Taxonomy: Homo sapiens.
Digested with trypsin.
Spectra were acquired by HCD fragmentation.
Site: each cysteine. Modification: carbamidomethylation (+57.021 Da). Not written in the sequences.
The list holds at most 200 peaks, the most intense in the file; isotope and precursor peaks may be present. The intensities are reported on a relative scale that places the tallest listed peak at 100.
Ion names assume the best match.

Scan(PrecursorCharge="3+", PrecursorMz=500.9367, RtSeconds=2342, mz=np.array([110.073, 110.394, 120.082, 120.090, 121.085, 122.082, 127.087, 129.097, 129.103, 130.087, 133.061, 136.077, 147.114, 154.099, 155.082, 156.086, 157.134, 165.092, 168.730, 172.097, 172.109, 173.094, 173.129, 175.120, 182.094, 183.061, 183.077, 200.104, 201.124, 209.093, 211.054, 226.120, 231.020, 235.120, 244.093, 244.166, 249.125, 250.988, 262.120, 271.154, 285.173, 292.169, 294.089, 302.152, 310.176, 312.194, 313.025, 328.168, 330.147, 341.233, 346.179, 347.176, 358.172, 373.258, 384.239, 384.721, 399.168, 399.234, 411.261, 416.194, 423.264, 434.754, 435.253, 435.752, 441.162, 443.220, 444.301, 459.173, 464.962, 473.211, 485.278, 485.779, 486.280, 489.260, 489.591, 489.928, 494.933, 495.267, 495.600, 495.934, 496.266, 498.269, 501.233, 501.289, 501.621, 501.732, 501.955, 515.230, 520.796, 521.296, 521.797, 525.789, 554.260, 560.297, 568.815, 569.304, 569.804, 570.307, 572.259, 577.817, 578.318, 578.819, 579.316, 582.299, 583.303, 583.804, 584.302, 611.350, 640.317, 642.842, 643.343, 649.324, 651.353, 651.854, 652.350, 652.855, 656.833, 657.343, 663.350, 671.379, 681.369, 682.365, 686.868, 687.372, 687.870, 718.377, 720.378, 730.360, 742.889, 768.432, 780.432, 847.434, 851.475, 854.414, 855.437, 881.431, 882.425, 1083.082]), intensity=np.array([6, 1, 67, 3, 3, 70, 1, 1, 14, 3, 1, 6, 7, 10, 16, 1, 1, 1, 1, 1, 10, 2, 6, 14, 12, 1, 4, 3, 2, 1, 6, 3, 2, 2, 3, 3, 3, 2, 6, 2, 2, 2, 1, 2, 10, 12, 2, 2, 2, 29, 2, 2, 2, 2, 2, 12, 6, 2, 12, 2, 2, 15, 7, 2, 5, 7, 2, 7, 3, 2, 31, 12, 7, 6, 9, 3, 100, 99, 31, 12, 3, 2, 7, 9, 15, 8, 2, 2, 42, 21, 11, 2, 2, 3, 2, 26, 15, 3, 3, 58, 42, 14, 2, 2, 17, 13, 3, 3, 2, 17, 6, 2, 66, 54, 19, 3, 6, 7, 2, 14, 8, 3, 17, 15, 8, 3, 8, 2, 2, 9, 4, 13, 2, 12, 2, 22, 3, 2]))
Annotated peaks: 175.120 y1, 443.220 y3, 399.234 y6++, 434.754 y7++, 485.278 y8++, 520.796 y9++, 577.817 y10++, 651.353 y11++, 686.868 y12++, 200.104 b2, 347.176 b3, 582.299 y4-NH3, 681.369 y5-NH3, 780.432 y6-NH3, 851.475 y7-NH3, 568.815 y10-H2O++, 569.304 y10-NH3++, 642.842 y11-NH3++, 182.094 b2-H2O, 183.077 b2-NH3, 330.147 b3-NH3, 515.230 b5-NH3, 172.109 a2, 494.933 prec-H2O+++, 155.082 internal AT-H2O, 173.094 internal AT, 262.120 internal FN, 358.172 internal NATA, 110.073 imm. H, 120.082 imm. F, 121.085 imm. F M+1, 156.086 internal AT-H2O M+1, 435.253 y7++ M+1, 435.752 y7++ M+2, 485.779 y8++ M+1, 486.280 y8++ M+2, 495.267 prec-H2O+++ M+1, 495.600 prec-H2O+++ M+2, 495.934 prec-H2O+++ M+3, 521.296 y9++ M+1, 521.797 y9++ M+2, 569.804 y10-NH3++ M+1, 570.307 y10-NH3++ M+2, 578.318 y10++ M+1, 578.819 y10++ M+2, 579.316 y10++ M+3, 643.343 y11-NH3++ M+1, 651.854 y11++ M+1, 652.350 y11++ M+2, 652.855 y11++ M+3, 687.372 y12++ M+1, 687.870 y12++ M+2
Assignment: QAFNATAVVRHMR
Match confidence: high
Elemental formula: C64H105N23O17S
Share of listed intensity explained: 65%
Precursor neutral mass: 1499.788 Da
Order not shown by the fragments: V8-R10, H11-M12